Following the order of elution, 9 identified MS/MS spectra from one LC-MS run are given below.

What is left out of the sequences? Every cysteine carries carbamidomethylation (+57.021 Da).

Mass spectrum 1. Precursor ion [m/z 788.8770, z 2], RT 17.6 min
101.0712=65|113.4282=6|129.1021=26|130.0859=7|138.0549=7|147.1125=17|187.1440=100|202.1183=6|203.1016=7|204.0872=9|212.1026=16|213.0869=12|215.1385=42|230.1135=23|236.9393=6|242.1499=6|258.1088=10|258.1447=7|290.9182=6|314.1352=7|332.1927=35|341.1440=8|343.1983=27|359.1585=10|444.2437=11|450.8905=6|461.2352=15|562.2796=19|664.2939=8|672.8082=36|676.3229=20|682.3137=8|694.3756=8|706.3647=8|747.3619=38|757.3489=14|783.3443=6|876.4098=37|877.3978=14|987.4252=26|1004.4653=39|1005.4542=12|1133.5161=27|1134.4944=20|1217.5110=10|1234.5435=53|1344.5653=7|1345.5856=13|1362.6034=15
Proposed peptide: TLQTEQEANTEGQK
Confidence: 99%
Fragment matches: 101.07: imm(Q) | 129.10: y1-H2O | 130.09: y1-NH3 | 147.11: y1 | 187.14: a2 | 202.12: QT-CO internal | 212.10: QT-H2O internal | 215.14: b2 | 230.11: QT internal | 242.15: LQ internal | 258.11: EQ internal | 258.14: y2-NH3 | 332.19: y3 | 341.14: QTE-H2O internal | 343.20: b3 | 359.16: QTE internal | 444.24: b4 | 461.24: y4 | 562.28: y5 | 672.81: y12-H2O 2+ | 676.32: y6 | 747.36: y7 | 876.41: y8 | 987.43: y9-NH3 | 1004.47: y9 | 1133.52: y10 | 1217.51: y11-NH3 | 1234.54: y11 | 1345.59: y12-NH3 | 1362.60: y12

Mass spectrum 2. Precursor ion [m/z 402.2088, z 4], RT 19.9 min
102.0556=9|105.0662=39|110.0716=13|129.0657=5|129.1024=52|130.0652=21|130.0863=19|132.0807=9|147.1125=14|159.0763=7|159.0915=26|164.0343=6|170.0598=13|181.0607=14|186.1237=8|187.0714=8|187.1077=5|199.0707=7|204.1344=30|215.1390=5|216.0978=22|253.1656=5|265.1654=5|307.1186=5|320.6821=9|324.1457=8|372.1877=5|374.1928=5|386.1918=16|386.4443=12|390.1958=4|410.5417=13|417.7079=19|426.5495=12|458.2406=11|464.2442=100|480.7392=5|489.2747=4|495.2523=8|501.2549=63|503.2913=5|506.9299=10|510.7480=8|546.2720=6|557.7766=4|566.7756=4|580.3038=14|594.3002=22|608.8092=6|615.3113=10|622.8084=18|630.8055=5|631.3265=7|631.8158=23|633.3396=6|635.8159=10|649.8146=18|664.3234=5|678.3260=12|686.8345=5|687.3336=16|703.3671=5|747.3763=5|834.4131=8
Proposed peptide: SQIRTWSNSRGEGK
Confidence: 99%
Fragment matches: 102.06: imm(E) | 129.10: y1-H2O | 130.09: y1-NH3 | 147.11: y1 | 159.09: imm(W) | 186.12: y2-H2O | 187.11: y2-NH3 | 199.07: b2-NH3 | 204.13: y2 | 216.10: b2 | 372.19: y4-H2O | 374.19: y7 2+ | 390.20: y4 | 417.71: y8 2+ | 426.55: y11 3+ | 464.24: y12 3+ | 506.93: y13 3+ | 510.75: y9 2+ | 608.81: b10 2+ | 615.31: y6-H2O | 630.81: y11-NH3 2+ | 633.34: y6 | 747.38: y7 | 834.41: y8

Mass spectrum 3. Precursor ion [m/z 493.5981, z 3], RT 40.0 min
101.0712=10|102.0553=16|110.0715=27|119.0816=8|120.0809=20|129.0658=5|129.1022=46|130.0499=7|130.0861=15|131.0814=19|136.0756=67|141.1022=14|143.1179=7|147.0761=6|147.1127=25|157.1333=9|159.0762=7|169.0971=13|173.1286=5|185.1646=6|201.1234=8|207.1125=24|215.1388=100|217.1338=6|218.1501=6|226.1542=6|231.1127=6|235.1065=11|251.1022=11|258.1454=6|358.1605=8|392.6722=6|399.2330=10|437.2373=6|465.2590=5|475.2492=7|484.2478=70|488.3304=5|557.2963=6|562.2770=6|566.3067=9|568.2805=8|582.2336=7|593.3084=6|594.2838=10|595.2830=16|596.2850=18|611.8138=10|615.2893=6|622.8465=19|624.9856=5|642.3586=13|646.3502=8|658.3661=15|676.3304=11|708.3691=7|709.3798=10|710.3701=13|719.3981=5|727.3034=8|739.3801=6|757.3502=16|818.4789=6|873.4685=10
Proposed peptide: YAIEDLKDQKQK
Confidence: 90%
Fragment matches: 101.07: imm(Q) | 102.06: imm(E) | 129.10: y1-H2O | 130.09: y1-NH3 | 136.08: imm(Y) | 147.11: y1 | 207.11: a2 | 235.11: b2 | 258.15: y2-NH3 | 358.16: IED internal | 557.30: y9-H2O 2+ | 566.31: y9 2+ | 622.85: y10 2+ | 646.35: y5 | 658.37: y11 2+

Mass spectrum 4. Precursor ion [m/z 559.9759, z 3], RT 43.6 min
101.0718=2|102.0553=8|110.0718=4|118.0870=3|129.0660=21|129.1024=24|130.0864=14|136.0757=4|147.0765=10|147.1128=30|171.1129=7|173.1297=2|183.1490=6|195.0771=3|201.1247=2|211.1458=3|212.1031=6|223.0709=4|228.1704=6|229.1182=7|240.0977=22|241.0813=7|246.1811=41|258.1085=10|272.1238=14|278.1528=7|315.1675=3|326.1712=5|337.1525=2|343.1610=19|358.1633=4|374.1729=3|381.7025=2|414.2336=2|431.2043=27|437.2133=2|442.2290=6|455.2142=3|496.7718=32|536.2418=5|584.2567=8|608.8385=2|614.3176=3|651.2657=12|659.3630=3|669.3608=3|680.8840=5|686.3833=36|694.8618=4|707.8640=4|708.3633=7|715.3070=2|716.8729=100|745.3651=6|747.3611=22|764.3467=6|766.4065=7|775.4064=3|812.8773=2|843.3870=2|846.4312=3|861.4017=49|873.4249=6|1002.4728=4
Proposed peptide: RTTLVDSRTSVTDVK
Confidence: 90%
Fragment matches: 129.10: y1-H2O | 130.09: y1-NH3 | 147.11: y1 | 173.13: VT-CO internal | 201.12: VT internal | 228.17: y2-H2O | 246.18: y2 | 496.77: y9 2+ | 608.84: b11 2+ | 659.36: b12 2+ | 669.36: b6-NH3 | 686.38: b6 | 707.86: b13-H2O 2+ | 708.36: b13-NH3 2+ | 716.87: b13 2+ | 766.41: b14 2+

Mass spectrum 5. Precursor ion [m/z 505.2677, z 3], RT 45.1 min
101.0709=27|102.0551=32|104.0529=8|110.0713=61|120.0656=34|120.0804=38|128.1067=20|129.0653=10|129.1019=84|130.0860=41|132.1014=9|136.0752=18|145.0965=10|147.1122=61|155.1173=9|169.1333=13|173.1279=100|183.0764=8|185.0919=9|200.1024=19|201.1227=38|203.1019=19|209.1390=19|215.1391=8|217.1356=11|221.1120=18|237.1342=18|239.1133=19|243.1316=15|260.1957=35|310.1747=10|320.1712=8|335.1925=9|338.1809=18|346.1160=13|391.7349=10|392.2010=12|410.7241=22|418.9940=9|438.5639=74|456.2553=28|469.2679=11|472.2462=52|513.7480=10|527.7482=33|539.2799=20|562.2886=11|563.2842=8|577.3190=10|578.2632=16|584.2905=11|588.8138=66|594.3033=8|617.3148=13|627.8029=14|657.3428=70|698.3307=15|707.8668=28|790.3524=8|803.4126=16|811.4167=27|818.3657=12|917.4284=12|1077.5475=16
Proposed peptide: VTHVMIRCQELK
Confidence: 90%
Fragment matches: 101.07: imm(Q) | 102.06: imm(E) | 104.05: imm(M) | 110.07: imm(H) | 129.10: y1-H2O | 130.09: y1-NH3 | 147.11: y1 | 173.13: a2 | 201.12: b2 | 209.14: HV-CO internal | 215.14: EL-CO internal | 237.13: HV internal | 239.11: TH internal | 243.13: EL internal | 260.20: y2 | 320.17: b3-H2O | 338.18: b3 | 410.72: b7-NH3 2+ | 438.56: y10 3+ | 472.25: y11 3+ | 539.28: y8 2+ | 563.28: b9 2+ | 588.81: y9 2+ | 627.80: b10 2+ | 657.34: y10 2+ | 707.87: y11 2+ | 1077.55: y8

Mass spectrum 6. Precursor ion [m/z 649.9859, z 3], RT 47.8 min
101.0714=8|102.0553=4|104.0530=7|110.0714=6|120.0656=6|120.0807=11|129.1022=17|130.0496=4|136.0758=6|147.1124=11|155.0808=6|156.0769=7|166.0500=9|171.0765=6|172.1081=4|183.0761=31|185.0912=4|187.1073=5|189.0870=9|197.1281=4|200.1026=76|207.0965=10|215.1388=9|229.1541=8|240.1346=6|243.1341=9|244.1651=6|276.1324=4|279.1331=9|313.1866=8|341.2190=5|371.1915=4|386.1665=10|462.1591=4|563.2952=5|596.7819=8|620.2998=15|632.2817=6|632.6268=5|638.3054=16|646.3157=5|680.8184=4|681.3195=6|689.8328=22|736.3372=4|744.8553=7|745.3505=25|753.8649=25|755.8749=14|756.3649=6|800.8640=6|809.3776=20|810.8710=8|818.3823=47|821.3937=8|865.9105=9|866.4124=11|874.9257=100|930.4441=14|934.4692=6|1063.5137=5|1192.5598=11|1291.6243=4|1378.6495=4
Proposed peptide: AQLEQSVEENKERMEK
Confidence: 99%
Fragment matches: 101.07: imm(Q) | 102.06: imm(E) | 104.05: imm(M) | 129.10: y1-H2O | 147.11: y1 | 172.11: a2 | 183.08: b2-NH3 | 187.11: SV internal | 200.10: b2 | 215.14: LE-CO internal | 243.13: LE internal | 313.19: b3 | 371.19: QLE internal | 563.30: y4 | 596.78: y9 2+ | 620.30: b11-NH3 2+ | 646.32: y10 2+ | 681.32: y11-NH3 2+ | 689.83: y11 2+ | 744.86: y12-H2O 2+ | 745.35: y12-NH3 2+ | 753.86: y12 2+ | 809.38: y13-H2O 2+ | 818.38: y13 2+ | 865.91: y14-H2O 2+ | 866.41: y14-NH3 2+ | 874.93: y14 2+ | 930.44: y15-NH3 2+ | 934.47: y7 | 1063.51: y8 | 1192.56: y9 | 1291.62: y10 | 1378.65: y11

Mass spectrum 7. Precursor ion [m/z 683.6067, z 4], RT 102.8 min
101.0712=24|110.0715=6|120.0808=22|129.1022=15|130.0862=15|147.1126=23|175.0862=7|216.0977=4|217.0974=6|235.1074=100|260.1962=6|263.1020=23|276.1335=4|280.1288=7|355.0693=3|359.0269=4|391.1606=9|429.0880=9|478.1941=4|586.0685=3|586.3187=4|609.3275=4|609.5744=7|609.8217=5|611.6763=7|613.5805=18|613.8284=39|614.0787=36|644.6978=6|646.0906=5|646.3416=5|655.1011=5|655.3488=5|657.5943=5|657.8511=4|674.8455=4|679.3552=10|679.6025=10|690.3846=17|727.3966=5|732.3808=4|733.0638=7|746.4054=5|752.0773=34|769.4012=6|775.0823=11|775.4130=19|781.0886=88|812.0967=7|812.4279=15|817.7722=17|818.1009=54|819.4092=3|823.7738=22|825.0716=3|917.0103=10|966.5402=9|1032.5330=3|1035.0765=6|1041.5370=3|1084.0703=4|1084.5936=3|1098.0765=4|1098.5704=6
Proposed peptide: DFQSGQHVIVRTSPNHRYTFTLK
Confidence: 90%
Fragment matches: 101.07: imm(Q) | 110.07: imm(H) | 120.08: imm(F) | 129.10: y1-H2O | 130.09: y1-NH3 | 147.11: y1 | 216.10: QS internal | 235.11: a2 | 260.20: y2 | 263.10: b2 | 276.13: FQ internal | 391.16: b3 | 478.19: b4 | 586.07: y20 4+ | 586.32: y20 4+ isotope | 611.68: y15 3+ | 644.70: y16 3+ | 679.36: prec-NH3 4+ | 679.60: prec-NH3 4+ isotope | 690.38: y17 3+ | 733.06: y18 3+ | 752.08: y19 3+ | 781.09: y20 3+ | 823.77: y21 3+ | 917.01: y15 2+ | 966.54: y16 2+ | 1035.08: y17 2+

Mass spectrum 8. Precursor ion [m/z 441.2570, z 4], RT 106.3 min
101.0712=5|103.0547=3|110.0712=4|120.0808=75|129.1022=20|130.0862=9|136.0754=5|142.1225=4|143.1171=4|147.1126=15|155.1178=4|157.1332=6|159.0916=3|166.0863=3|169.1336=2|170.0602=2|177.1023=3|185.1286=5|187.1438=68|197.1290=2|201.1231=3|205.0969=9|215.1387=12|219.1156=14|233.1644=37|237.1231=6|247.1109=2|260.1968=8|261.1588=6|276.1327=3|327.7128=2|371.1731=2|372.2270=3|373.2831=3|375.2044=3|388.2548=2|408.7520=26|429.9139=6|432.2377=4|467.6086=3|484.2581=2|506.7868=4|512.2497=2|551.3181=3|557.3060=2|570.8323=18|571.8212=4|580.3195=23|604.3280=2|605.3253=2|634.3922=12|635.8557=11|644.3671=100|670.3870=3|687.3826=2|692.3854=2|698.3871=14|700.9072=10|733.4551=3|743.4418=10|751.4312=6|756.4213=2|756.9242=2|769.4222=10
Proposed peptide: FITIFGTRSVSHLRK
Confidence: 90%
Fragment matches: 110.07: imm(H) | 120.08: imm(F) | 129.10: y1-H2O | 130.09: y1-NH3 | 147.11: y1 | 177.10: FG-CO internal | 187.14: IT-CO internal | 197.13: IT-H2O internal | 205.10: FG internal | 215.14: IT internal | 233.16: a2 | 261.16: b2 | 429.91: y11 3+ | 467.61: y12 3+ | 570.83: y10 2+ | 635.86: y11-NH3 2+ | 644.37: y11 2+ | 700.91: y12 2+ | 751.43: y13 2+

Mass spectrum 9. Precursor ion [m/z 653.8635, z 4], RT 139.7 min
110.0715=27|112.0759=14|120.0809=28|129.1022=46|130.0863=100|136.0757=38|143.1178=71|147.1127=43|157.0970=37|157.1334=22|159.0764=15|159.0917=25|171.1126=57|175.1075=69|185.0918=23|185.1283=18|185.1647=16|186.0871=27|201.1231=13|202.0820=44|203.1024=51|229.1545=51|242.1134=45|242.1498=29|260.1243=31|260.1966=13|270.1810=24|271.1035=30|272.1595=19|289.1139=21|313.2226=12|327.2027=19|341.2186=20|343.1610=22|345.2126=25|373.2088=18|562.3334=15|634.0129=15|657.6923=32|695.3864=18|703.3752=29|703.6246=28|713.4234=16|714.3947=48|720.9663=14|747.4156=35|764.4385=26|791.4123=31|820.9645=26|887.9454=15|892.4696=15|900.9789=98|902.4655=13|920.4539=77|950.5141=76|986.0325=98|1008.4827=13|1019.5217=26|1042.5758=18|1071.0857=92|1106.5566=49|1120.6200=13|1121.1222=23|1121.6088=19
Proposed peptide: TTGLVGLAVCNTPHERLRILYTK
Confidence: 90%
Fragment matches: 110.07: imm(H) | 129.10: y1-H2O | 130.09: y1-NH3 | 136.08: imm(Y) | 143.12: GL-CO internal | 147.11: y1 | 157.10: VG internal | 157.13: LA-CO internal | 159.08: TG internal | 171.11: GL internal | 175.11: a2 | 185.09: b2-H2O | 185.13: LA internal | 203.10: b2 | 242.11: b3-H2O | 242.15: GLA internal | 260.12: b3 | 270.18: GLV internal | 272.16: TGL internal | 327.20: GLVG internal | 341.22: VGLA internal | 345.21: a4 | 373.21: b4 | 634.01: y15 3+ | 657.69: y16 3+ | 695.39: y17 3+ | 713.42: b8 | 714.39: y18 3+ | 747.42: y19 3+ | 820.96: y13 2+ | 892.47: y14-NH3 2+ | 900.98: y14 2+ | 950.51: y15 2+ | 986.03: y16 2+ | 1042.58: y17 2+ | 1071.09: y18 2+ | 1120.62: y19 2+ | 1121.12: y19 2+ isotope
Another precursor seems to contribute: SNSVEMDWVLK (2+), giving 202.08: b2 | 260.20: y2 | 289.11: b3 | 791.41: y6 | 920.45: y7 | 1019.52: y8 | 1106.56: y9

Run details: Derived from Homo sapiens. Sample conditions: material: brain; extract: sarkosyl-insoluble fraction; method: label-free LC-MS/MS, Q Exactive Plus. Protease: trypsin. The data were collected using HCD fragmentation.